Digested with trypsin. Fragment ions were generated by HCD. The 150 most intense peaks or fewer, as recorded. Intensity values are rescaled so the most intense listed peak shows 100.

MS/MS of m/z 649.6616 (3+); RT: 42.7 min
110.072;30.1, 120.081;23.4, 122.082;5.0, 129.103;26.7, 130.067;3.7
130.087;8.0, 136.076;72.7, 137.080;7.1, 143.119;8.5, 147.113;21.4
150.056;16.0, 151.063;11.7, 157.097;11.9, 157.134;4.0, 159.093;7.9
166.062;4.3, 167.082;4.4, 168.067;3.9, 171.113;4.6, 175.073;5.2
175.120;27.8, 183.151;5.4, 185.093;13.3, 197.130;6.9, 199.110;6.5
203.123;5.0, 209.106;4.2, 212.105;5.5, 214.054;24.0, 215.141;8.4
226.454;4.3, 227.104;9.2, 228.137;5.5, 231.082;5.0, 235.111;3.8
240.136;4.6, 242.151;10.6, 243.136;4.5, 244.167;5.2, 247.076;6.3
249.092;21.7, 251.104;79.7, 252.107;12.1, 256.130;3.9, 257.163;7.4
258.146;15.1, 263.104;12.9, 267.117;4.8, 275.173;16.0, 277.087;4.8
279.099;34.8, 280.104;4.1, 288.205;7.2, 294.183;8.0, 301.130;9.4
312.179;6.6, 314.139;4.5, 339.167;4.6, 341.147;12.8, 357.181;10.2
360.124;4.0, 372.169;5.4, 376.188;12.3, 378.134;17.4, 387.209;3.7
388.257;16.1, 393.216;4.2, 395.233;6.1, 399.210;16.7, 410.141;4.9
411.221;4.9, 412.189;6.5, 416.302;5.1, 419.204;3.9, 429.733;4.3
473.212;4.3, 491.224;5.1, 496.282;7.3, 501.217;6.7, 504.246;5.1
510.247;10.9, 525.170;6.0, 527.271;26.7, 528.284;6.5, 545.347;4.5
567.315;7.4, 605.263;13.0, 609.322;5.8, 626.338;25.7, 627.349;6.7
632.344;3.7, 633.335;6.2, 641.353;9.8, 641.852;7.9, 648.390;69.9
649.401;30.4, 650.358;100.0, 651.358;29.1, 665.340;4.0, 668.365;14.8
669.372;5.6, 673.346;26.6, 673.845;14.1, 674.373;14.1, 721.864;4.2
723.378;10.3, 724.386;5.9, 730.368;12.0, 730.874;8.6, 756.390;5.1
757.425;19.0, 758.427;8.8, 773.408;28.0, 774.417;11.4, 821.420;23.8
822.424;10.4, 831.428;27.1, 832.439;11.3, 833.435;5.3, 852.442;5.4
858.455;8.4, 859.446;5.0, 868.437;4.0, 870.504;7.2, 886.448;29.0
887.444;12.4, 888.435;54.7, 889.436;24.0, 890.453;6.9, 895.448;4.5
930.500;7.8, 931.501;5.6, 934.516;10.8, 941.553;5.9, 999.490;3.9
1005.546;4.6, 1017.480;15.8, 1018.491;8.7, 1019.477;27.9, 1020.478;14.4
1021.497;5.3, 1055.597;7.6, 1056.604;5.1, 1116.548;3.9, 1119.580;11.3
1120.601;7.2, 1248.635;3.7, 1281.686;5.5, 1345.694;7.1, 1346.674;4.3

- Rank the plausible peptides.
  GVLHTTGGYMVYTATTFK
Estimated probability: 99%

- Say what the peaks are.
  110.072 [H immonium]; 120.081 [F immonium]; 129.103 [a2]; 130.087 [y1-NH3]; 136.076 [Y immonium]; 137.080 [Y immonium M+1]; 147.113 [y1]; 157.097 [b2]; 294.183 [y2]; 395.233 [y3]; 496.282 [y4]; 567.315 [y5]; 668.365 [y6]; 669.372 [y6 M+1]; 723.378 [b8]; 724.386 [b8 M+1]; 831.428 [y7]; 832.439 [y7 M+1]; 833.435 [y7 M+2]; 858.455 [a9]; 868.437 [b9-H2O]; 886.448 [b9]; 887.444 [b9 M+1]; 930.500 [y8]; 931.501 [y8 M+1]; 999.490 [b10-H2O]; 1017.480 [b10]; 1018.491 [b10 M+1]; 1116.548 [b11]